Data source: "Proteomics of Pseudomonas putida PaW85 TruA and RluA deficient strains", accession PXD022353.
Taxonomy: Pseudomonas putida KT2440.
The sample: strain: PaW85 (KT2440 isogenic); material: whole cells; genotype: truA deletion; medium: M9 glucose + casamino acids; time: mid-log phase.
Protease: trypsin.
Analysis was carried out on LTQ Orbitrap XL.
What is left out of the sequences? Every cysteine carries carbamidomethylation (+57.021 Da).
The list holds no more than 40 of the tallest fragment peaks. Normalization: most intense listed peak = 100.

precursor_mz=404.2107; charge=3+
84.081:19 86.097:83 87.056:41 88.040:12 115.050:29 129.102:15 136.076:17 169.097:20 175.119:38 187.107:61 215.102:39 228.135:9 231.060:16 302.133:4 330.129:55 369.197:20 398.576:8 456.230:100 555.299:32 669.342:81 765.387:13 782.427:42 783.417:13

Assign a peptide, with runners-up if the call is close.
VDDVLNVSGHR - high, 85%; VDDVINVSGHR - very low, 10%
The sequence fits with Ile and with Leu.

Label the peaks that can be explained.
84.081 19 ?
86.097 83 imm. L/I
87.056 41 imm. N
88.040 12 imm. D
115.050 29 ?
129.102 15 ?
136.076 17 ?
169.097 20 ?
175.119 38 y1
187.107 61 a2
215.102 39 b2
228.135 9 internal LN
231.060 16 internal DD
302.133 4 a3
330.129 55 b3
369.197 20 y3
398.576 8 ?
456.230 100 y4
555.299 32 y5
669.342 81 y6
765.387 13 ?
782.427 42 y7
783.417 13 ?

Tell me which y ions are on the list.
y1, y3, y4, y5, y6 and y7.